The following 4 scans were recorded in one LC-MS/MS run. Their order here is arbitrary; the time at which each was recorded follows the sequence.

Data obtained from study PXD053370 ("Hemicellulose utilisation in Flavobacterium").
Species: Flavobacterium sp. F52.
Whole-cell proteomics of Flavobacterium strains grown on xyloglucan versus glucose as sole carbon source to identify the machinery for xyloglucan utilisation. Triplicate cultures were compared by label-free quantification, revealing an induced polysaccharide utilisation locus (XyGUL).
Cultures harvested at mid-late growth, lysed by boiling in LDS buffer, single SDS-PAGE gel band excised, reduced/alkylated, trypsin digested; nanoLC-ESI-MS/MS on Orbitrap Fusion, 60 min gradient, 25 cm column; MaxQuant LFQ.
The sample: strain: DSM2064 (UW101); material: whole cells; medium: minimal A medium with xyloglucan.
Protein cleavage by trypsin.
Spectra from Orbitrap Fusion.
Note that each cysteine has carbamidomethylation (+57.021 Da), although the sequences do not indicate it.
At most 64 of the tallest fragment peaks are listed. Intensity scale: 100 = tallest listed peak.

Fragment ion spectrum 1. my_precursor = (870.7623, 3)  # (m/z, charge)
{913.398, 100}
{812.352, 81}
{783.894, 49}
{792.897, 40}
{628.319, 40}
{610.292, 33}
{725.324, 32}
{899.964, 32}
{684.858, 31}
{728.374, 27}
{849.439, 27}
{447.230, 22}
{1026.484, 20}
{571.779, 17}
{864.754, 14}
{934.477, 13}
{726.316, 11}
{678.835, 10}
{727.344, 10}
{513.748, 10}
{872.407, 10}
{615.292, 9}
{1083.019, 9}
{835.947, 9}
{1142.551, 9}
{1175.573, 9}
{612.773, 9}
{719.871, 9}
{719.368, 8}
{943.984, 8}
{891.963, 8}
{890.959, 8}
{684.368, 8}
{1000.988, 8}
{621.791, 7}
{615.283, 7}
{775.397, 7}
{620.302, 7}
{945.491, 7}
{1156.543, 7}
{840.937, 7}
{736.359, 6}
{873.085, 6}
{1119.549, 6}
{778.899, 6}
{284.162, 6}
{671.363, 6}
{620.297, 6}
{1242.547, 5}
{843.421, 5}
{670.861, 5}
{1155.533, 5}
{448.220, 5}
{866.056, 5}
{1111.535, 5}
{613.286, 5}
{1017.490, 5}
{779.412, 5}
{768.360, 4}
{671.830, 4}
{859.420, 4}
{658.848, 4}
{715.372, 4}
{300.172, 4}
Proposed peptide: WILDRN(+0.98)DVEILSEITSDYGQSR
Confidence in the match: 90%
Alternatives: none
Fragment matches: b2 (300.172); y4 (447.230); y9^2+ (513.748); b9^2+ (571.779); y5 (610.292); y11-H2O^2+ (612.773); y11^2+ (621.791); b10^2+ (628.319); b11^2+ (684.858); b12-H2O^2+ (719.368); b12-NH3^2+ (719.871); y6 (725.324); b12^2+ (728.374); b13-H2O^2+ (783.894); b13^2+ (792.897); y7 (812.352); b14-NH3^2+ (840.937); b14^2+ (849.439); precursor-H2O^3+ (864.754); b15-H2O^2+ (890.959); b15^2+ (899.964); y8 (913.398); b16-H2O^2+ (934.477); b17^2+ (1000.988); y9 (1026.484); b9 (1142.551); y10 (1155.533); y10 M+1 (1156.543); y11 (1242.547)
tR = 43.2 min

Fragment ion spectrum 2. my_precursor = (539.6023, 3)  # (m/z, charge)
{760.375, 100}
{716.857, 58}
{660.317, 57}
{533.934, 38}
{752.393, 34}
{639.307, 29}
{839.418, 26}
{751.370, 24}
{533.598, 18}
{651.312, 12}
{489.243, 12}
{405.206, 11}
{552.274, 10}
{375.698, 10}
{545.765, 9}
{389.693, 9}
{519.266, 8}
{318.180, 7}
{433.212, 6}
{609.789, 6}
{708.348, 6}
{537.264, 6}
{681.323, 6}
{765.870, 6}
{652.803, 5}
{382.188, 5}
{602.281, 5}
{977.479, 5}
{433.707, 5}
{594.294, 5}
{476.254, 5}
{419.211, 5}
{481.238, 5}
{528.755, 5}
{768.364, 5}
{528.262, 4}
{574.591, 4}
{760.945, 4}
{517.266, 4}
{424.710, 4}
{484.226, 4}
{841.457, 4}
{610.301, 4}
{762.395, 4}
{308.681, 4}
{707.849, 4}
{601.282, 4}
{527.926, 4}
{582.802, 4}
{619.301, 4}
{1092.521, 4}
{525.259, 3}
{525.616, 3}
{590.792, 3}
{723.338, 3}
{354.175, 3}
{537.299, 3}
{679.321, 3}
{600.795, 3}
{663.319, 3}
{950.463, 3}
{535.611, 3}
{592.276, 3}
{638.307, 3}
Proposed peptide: PSITQNHSLSFSGGGK
Confidence in the match: 99%
Alternatives: none
Fragment matches: b7^2+ (389.693); y5 (405.206); b8^2+ (433.212); b9-NH3^2+ (481.238); precursor-H2O^3+ (533.598); y11^2+ (545.765); y6 (552.274); y12-NH3^2+ (601.282); y12^2+ (609.789); y7 (639.307); y13-H2O^2+ (651.312); y13^2+ (660.317); y14-H2O^2+ (707.849); y14-NH3^2+ (708.348); y14^2+ (716.857); y15-H2O^2+ (751.370); y8 (752.393); y15^2+ (760.375); y9 (839.418)
tR = 20.9 min

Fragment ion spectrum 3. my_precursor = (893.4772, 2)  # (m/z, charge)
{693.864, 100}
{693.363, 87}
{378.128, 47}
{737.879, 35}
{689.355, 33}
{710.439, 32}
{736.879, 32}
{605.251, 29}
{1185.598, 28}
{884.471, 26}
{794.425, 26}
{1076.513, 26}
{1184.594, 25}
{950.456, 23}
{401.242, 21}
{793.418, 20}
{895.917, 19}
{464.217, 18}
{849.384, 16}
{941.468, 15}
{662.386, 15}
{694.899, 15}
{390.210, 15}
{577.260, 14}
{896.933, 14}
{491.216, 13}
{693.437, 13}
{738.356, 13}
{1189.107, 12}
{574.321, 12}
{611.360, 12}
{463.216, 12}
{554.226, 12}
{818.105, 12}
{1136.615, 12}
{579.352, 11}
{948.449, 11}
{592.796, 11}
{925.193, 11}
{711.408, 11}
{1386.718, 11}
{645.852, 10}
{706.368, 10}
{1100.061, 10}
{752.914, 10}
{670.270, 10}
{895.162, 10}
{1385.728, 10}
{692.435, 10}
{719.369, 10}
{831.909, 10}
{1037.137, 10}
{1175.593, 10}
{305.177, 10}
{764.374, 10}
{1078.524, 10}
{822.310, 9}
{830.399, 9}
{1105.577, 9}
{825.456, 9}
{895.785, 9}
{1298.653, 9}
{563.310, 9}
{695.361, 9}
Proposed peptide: SLLSPIVQVCDAISGAR
Confidence in the match: 99%
Alternatives: none
Fragment matches: y4 (390.210); b4 (401.242); y6 (574.321); y7 (689.355); b7-H2O (692.435); y13^2+ (693.363); y13^2+ M+1 (693.864); b7 (710.439); y14^2+ (736.879); y15^2+ (793.418); y8 (849.384); precursor-H2O^2+ (884.471); y9 (948.449); y10 (1076.513); y11 (1175.593); y13 (1385.728)
tR = 43.1 min

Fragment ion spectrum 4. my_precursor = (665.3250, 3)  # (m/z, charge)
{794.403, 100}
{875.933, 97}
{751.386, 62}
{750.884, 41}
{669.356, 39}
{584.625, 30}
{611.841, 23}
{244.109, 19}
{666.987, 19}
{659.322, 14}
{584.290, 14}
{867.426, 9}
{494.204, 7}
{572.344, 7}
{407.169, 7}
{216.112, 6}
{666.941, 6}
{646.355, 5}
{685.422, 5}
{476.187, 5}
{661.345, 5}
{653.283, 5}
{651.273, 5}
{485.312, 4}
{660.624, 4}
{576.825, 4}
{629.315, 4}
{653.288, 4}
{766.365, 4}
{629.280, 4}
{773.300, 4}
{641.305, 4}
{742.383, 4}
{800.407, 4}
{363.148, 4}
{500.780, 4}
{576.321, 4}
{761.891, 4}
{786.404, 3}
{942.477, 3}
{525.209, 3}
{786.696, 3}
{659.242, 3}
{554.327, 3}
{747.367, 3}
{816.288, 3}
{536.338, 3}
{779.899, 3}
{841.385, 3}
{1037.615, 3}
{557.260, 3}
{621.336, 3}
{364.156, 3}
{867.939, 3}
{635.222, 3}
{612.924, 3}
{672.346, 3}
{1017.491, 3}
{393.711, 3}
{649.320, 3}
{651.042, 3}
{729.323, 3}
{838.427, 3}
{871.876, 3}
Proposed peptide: GWYSYN(+0.98)ADTHIISPIAGK
Confidence in the match: 99%
Alternatives: none
Fragment matches: a2 (216.112); b2 (244.109); b3 (407.169); b4-H2O (476.187); y5 (485.312); b4 (494.204); y6-H2O (554.327); y6 (572.344); y11^2+ (576.321); y11^2+ M+1 (576.825); y16^3+ (584.290); y12^2+ (611.841); precursor-H2O^3+ (659.322); y13^2+ (669.356); y7 (685.422); y14-NH3^2+ (742.383); y14^2+ (750.884); y14^2+ M+1 (751.386); y15^2+ (794.403); y16-NH3^2+ (867.426); y16^2+ (875.933)
tR = 36.0 min